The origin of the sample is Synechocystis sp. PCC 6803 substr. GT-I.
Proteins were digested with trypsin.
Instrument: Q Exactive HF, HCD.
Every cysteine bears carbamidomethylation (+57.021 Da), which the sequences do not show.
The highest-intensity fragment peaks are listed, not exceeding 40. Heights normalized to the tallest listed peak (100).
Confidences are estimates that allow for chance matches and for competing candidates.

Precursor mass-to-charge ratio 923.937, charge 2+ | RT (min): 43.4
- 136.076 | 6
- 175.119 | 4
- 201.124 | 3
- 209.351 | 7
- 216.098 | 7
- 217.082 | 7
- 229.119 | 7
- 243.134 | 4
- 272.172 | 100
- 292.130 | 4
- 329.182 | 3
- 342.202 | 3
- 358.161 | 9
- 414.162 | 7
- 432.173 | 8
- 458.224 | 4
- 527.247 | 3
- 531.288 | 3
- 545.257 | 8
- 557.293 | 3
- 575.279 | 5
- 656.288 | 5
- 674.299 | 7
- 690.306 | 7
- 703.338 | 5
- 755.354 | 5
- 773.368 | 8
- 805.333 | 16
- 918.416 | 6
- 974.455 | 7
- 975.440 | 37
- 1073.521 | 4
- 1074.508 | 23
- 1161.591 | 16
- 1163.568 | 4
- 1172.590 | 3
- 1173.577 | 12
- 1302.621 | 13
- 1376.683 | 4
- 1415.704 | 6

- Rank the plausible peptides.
  TDSQLEVVGIN[+0.9840]DTSDPR
Match confidence: 0.99

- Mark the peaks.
  175.12: y1 | 201.12: internal-EV-28 | 216.10: internal-SQ | 217.08: b2 | 229.12: internal-EV | 243.13: internal-LE | 272.17: y2 | 329.18: internal-SQL | 342.20: internal-LEV | 414.16: b4-18 | 432.17: b4 | 458.22: internal-SQLE | 527.25: b5-18 | 545.26: b5 | 575.28: y5 | 656.29: b6-18 | 674.30: b6 | 690.31: y6 | 755.35: b7-18 | 773.37: b7 | 805.33: y7 | 918.42: y8 | 975.44: y9 | 1074.51: y10 | 1173.58: y11 | 1302.62: y12 | 1415.70: y13